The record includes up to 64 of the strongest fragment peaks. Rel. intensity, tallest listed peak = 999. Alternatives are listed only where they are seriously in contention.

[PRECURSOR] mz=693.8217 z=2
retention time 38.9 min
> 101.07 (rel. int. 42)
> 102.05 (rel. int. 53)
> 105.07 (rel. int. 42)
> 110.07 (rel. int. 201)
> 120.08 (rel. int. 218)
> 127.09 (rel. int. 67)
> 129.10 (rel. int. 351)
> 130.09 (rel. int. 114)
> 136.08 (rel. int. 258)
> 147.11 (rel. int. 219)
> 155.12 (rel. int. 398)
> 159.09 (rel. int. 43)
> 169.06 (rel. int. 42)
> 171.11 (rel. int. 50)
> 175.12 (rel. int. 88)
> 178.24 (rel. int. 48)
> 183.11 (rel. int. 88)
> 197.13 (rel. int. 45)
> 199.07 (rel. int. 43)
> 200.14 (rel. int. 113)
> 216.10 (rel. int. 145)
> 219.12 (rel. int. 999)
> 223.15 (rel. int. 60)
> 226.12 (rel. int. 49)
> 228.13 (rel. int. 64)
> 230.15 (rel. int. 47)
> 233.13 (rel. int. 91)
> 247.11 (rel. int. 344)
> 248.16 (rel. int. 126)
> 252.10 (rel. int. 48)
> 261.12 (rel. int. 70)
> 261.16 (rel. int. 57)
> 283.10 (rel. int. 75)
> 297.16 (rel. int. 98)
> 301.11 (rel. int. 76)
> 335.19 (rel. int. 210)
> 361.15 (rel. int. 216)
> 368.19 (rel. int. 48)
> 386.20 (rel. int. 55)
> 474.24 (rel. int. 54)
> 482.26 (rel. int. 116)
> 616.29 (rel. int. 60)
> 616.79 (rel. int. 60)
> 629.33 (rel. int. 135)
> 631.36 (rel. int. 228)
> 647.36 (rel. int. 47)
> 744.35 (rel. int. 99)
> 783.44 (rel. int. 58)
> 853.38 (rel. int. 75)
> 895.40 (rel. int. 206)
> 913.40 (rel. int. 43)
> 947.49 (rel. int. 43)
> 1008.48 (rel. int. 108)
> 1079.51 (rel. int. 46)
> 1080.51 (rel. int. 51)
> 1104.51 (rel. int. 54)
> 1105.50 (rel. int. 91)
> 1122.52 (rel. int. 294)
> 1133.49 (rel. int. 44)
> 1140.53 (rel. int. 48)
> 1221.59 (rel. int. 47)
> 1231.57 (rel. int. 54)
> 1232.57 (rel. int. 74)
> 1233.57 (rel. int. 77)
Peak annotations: a2 = 219.12; y1-H2O = 129.10; b2 = 247.11; y9-H2O = 1122.52; Imm-Y = 136.08; y1 = 147.11; Imm-F = 120.08; b3 = 361.15; y3 = 335.19; y7-H2O = 895.40; Imm-H = 110.07; y2 = 248.16; y4 = 482.26; y1-NH3 = 130.09; int. NL-CO = 200.14; y8-H2O = 1008.48; b3-CH4SO = 297.16; b2-CH4SO = 183.11; int. NL = 228.13; b4 = 474.24; y9 = 1140.53; y2-H2O = 230.15; y10-H2O = 1221.59; y7 = 913.40
Leading candidate: M[+15.9949]VNLH[+15.9949]DYFSTK [70%]

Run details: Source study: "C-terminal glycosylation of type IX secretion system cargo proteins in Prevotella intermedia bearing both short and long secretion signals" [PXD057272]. Derived from Prevotella intermedia ATCC 25611 = DSM 20706. Recorded for this sample: strain: ATCC 25611; medium: brain-heart infusion and tryptic soy broth with hemin, vitamin K and cysteine; time: 24 h growth. Protein cleavage by trypsin. The mass spectrometer used for acquisition was Orbitrap Fusion Lumos.